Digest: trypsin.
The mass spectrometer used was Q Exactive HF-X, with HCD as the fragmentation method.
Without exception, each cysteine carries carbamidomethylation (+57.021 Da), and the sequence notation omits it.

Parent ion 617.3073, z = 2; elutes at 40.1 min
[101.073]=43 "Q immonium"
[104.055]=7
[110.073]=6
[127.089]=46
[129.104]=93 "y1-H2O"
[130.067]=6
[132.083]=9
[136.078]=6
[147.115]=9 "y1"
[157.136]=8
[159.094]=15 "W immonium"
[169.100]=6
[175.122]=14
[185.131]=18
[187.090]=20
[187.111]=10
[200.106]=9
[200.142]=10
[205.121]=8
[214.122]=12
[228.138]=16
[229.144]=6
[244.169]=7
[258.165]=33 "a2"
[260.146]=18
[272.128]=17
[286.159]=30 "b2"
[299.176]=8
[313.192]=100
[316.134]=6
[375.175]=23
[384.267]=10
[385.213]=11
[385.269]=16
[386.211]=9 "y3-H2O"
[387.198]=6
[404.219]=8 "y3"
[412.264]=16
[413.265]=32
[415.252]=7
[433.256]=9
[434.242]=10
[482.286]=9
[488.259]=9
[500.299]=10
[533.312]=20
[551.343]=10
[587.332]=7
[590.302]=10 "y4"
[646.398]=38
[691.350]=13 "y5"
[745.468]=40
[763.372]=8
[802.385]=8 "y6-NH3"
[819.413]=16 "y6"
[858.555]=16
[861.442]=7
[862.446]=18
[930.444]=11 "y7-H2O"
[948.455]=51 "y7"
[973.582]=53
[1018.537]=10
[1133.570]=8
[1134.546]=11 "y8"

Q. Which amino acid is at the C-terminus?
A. Lysine, written K.

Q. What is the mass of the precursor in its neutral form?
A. The m/z less the proton mass (1.00728), all multiplied by 2, is 1232.600 Da.

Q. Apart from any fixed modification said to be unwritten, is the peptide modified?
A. No, none.

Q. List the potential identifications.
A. VWEQTWQEK (confident)
Further peaks fit a co-eluting peptide: MKDIVIVSTAR/2 at m/z 616.86, with 175.122 = y1; 260.146 = b2; 375.175 = b3; 434.242 = y4; 488.259 = b4; 533.312 = y5; 587.332 = b5; 646.398 = y6; 745.468 = y7; 858.555 = y8; 973.582 = y9